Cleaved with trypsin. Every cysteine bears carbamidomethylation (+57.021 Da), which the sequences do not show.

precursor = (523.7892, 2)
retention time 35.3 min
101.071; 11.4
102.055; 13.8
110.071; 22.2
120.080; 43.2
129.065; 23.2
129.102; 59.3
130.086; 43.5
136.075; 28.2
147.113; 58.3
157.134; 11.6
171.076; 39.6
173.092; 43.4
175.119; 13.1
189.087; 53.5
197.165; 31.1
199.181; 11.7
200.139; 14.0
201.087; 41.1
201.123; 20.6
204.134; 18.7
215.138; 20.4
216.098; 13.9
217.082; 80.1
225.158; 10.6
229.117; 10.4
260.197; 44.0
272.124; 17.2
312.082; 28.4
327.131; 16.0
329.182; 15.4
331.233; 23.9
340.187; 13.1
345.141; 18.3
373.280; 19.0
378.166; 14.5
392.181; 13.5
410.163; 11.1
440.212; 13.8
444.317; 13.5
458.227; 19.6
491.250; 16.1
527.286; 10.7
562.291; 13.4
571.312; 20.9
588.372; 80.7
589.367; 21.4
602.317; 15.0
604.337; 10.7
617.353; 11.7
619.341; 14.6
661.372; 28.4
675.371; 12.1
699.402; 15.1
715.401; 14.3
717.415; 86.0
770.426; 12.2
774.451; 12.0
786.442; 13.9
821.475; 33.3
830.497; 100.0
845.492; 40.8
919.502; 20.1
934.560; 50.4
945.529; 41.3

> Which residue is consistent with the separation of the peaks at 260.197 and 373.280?
Subtraction gives 113.083, which matches the residue mass of leucine or isoleucine (L/I) (113.084).

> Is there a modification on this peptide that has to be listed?
The answer is no.

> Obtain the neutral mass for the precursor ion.
The calculation (m/z − 1.00728) × 2 returns 1045.564 Da.

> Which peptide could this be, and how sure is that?
TDLESQLLK (confidence 0.99)

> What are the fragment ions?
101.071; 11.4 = Q immonium
102.055; 13.8 = E immonium
110.071; 22.2 = ?
120.080; 43.2 = ?
129.065; 23.2 = ?
129.102; 59.3 = y1-H2O
130.086; 43.5 = y1-NH3
136.075; 28.2 = ?
147.113; 58.3 = y1
157.134; 11.6 = ?
171.076; 39.6 = ?
173.092; 43.4 = ?
175.119; 13.1 = ?
189.087; 53.5 = a2
197.165; 31.1 = ?
199.181; 11.7 = ?
200.139; 14.0 = ?
201.087; 41.1 = ?
201.123; 20.6 = ?
204.134; 18.7 = ?
215.138; 20.4 = ?
216.098; 13.9 = ?
217.082; 80.1 = b2
225.158; 10.6 = ?
229.117; 10.4 = ?
260.197; 44.0 = y2
272.124; 17.2 = ?
312.082; 28.4 = ?
327.131; 16.0 = int(ESQ-H2O)
329.182; 15.4 = int(SQL)
331.233; 23.9 = ?
340.187; 13.1 = ?
345.141; 18.3 = int(ESQ)
373.280; 19.0 = y3
378.166; 14.5 = ?
392.181; 13.5 = ?
410.163; 11.1 = ?
440.212; 13.8 = ?
444.317; 13.5 = ?
458.227; 19.6 = int(LESQ)
491.250; 16.1 = ?
527.286; 10.7 = ?
562.291; 13.4 = ?
571.312; 20.9 = ?
588.372; 80.7 = y5
589.367; 21.4 = ?
602.317; 15.0 = ?
604.337; 10.7 = ?
617.353; 11.7 = ?
619.341; 14.6 = ?
661.372; 28.4 = ?
675.371; 12.1 = ?
699.402; 15.1 = y6-H2O
715.401; 14.3 = ?
717.415; 86.0 = y6
770.426; 12.2 = ?
774.451; 12.0 = ?
786.442; 13.9 = ?
821.475; 33.3 = ?
830.497; 100.0 = y7
845.492; 40.8 = ?
919.502; 20.1 = ?
934.560; 50.4 = ?
945.529; 41.3 = y8